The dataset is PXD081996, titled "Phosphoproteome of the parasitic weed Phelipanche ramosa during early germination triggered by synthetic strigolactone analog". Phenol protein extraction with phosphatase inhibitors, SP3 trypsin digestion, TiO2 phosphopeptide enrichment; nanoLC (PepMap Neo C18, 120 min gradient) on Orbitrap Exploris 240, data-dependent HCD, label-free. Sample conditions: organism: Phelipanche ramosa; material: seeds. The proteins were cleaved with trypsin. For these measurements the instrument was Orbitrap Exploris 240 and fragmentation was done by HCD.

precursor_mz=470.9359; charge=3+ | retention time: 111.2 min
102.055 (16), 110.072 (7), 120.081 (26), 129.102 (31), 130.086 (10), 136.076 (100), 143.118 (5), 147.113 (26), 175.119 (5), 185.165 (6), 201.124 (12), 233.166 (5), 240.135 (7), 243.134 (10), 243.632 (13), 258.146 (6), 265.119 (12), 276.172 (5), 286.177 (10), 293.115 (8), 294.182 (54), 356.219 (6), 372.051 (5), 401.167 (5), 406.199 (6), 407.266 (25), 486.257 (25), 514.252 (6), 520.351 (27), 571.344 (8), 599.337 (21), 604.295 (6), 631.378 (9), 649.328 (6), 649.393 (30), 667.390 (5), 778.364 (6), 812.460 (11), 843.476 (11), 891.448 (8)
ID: LKEDIYEIIFK
Certainty: firm
Not ruled out: none
Modified residues: none
Elemental formula: C68H107N13O19
Monoisotopic mass: 1409.7806 Da
Explained intensity: 83%
Bond coverage: 7 of 10
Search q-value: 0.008
Order not fixed by the main ion series: L1-D4
Peak labels: 136.076 imm(Y); 294.182 y2; 129.102 y1-H2O; 649.393 y5; 520.351 y4; 147.113 y1; 120.081 imm(F); 407.266 y3; 486.257 b4; 599.337 b5; 102.055 imm(E); 243.632 b4++; 265.119 int(YE-CO); 812.460 y6; 130.086 y1-NH3; 243.134 int(EI); 631.378 y5-H2O; 293.115 int(YE); 891.448 b7; 571.344 a5; 240.135 int(KE-H2O); 406.199 int(IYE); 356.219 int(EII); 258.146 int(KE); 276.172 y2-H2O